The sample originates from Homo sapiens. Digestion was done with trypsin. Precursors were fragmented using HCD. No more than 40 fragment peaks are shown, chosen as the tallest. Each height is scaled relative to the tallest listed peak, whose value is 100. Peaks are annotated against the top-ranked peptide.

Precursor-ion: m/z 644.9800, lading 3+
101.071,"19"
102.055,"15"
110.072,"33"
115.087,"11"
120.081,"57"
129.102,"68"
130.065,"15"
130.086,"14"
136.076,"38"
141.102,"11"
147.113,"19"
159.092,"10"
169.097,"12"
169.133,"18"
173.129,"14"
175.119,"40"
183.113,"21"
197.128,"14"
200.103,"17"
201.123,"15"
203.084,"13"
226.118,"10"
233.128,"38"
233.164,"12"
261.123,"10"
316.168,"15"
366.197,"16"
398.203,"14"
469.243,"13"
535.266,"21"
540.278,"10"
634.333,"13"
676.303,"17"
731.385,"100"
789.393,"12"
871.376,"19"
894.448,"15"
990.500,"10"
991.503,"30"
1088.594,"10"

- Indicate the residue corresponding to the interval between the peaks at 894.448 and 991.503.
  The gap equals 97.055 and corresponds to proline (P), which has a residue mass of 97.053.

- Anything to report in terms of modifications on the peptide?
  Yes. To report: carbamidomethylation on C16.

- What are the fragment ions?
  m/z 102.055: E immonium
m/z 136.076: Y immonium
m/z 141.102: a2+
m/z 169.097: b2+
m/z 169.133: int(PV-CO)
m/z 173.129: int(TV-CO)
m/z 175.119: y1+
m/z 183.113: int(TV-H2O)
m/z 197.128: int(PV)
m/z 201.123: int(TV)
m/z 233.128: int(PY-CO)
m/z 261.123: int(PY)
m/z 366.197: y6++
m/z 398.203: b5+
m/z 469.243: b6+
m/z 535.266: y4+
m/z 540.278: b7+
m/z 634.333: y5+
m/z 731.385: y6+
m/z 871.376: b10+
m/z 894.448: y7+
m/z 991.503: y8+

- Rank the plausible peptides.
  APASAAASEDAPYPVC(+57.02)TVR
Certainty: probable

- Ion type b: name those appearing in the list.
  b2, b5, b6, b7 and b10.

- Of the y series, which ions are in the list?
  y1, y4, y5, y6, y7 and y8.

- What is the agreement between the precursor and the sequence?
  By calculation the m/z is 644.9755, which means an error of +6.9 ppm.

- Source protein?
  Ubiquitin-like modifier-activating enzyme 7 (UBA7, P41226), residues 584 to 602.